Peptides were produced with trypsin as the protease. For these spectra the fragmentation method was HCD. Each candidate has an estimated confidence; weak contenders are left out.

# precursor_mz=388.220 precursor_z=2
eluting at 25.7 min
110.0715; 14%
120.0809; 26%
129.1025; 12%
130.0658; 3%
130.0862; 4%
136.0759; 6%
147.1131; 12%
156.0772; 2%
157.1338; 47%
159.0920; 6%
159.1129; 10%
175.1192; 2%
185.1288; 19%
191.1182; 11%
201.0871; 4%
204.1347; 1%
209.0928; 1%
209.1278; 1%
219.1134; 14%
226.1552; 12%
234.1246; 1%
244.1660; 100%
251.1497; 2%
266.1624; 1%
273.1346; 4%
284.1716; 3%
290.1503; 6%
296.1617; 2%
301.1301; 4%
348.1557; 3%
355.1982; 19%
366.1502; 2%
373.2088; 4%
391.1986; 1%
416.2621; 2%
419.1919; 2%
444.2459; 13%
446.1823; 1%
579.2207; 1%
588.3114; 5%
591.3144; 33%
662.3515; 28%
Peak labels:
147.1131 y1 +K
244.1660 y2 +P
373.2088 y3 +E
444.2459 y4 +A
591.3144 y5 +F
296.1617 y5++
662.3515 y6 +A
185.1288 b2 +LA
129.1025 y1-H2O
130.0862 y1-NH3
226.1552 y2-H2O
355.1982 y3-H2O
157.1338 a2
191.1182 internal-AF-CO
201.0871 internal-AE
219.1134 internal-AF
290.1503 internal-AFA
348.1557 internal-FAE
419.1919 internal-AFAE
120.0809 imm F
Assignment: LAFAEPK (99%)
Modifications: none
Elemental formula: C37H58N8O10
Calculated monoisotopic mass: 774.4276 Da
Cleavages seen: 6 of 6
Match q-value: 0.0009
Measured neutral mass: 774.425 Da